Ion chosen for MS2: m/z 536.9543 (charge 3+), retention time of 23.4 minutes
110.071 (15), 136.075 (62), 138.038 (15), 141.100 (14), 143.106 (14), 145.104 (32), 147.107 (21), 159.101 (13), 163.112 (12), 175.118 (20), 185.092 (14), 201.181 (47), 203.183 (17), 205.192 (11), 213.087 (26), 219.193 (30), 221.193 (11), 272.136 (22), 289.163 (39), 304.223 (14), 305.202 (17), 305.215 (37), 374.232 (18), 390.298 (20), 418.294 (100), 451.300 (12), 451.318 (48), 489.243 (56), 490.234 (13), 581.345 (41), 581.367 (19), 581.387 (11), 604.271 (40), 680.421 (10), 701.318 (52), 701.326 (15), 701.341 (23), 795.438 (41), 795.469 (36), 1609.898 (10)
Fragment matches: imm Y (136.075); y1 (175.118); internal PD-CO (185.092); internal PD (213.087); y2-NH3 (272.136); y2 (289.163); cleaved tag (305.215); a1 (390.298); b1 (418.294); y4 (489.243); b2 (581.367); y5 (604.271); b3 (680.421); y6 (701.318); b4 (795.469)
Candidate sequences:
- [iTRAQ8plex]-IYVDLPDAENR	confident
PTMs: an iTRAQ 8-plex tag on the N-terminus | Formula: C64[13C]7H113N18[15N]O23 | Precursor mass error: -3.2 ppm | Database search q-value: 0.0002 | Precursor neutral mass: 1607.841 Da

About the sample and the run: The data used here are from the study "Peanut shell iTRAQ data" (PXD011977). The sample was sourced from Arachis hypogaea. Experimental condition: run type: fraction series; material: shell; extract: high-pH reversed-phase peptide fraction; itraq channels: mixed treatment conditions. Digested with trypsin. Which instrument? TripleTOF 5600.